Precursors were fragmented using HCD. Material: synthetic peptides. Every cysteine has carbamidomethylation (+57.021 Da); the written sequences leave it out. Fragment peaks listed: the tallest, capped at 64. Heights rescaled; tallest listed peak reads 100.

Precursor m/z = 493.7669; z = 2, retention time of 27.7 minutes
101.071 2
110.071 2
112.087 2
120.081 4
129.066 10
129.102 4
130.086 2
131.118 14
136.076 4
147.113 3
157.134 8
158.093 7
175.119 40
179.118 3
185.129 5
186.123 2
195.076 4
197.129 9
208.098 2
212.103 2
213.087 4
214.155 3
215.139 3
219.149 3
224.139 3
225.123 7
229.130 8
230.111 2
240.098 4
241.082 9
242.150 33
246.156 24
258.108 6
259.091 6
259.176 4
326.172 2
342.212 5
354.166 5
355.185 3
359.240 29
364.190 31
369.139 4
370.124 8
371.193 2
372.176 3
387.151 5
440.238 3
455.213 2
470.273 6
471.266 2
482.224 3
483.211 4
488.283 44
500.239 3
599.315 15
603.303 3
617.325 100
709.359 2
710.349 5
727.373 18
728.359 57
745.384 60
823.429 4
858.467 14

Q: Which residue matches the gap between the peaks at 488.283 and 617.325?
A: Taking the difference yields 129.042, in agreement with glutamate (E), residue mass 129.043.

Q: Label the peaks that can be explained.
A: 175.119 [y1], 246.156 [y2], 359.240 [y3], 488.283 [y4], 617.325 [y5], 745.384 [y6], 858.467 [y7], 129.066 [b2], 242.150 [b3], 158.093 [y1-NH3], 229.130 [y2-NH3], 342.212 [y3-NH3], 470.273 [y4-H2O], 599.315 [y5-H2O], 727.373 [y6-H2O], 728.359 [y6-NH3], 364.190 [y6-H2O++], 224.139 [b3-H2O], 482.224 [b5-NH3], 101.071 [a2], 214.155 [a3], 157.134 [internal AL-CO], 185.129 [internal AL], 230.111 [internal QE-CO], 240.098 [internal QE-H2O], 241.082 [internal EE-H2O], 258.108 [internal QE], 259.091 [internal EE], 354.166 [internal EEL-H2O], 369.139 [internal QEE-H2O], 371.193 [internal LQE], 372.176 [internal EEL], 387.151 [internal QEE], 112.087 [imm(R-NH3)]

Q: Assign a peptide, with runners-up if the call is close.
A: {"GALQEELAR": "99%"}

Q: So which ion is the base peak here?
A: The peak at m/z 617.325 is assigned to y5, which represents the last 5 residues (EELAR), charge 1+.

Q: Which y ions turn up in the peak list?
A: y1, y2, y3, y4, y5, y6 and y7.

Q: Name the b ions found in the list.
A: b2 and b3.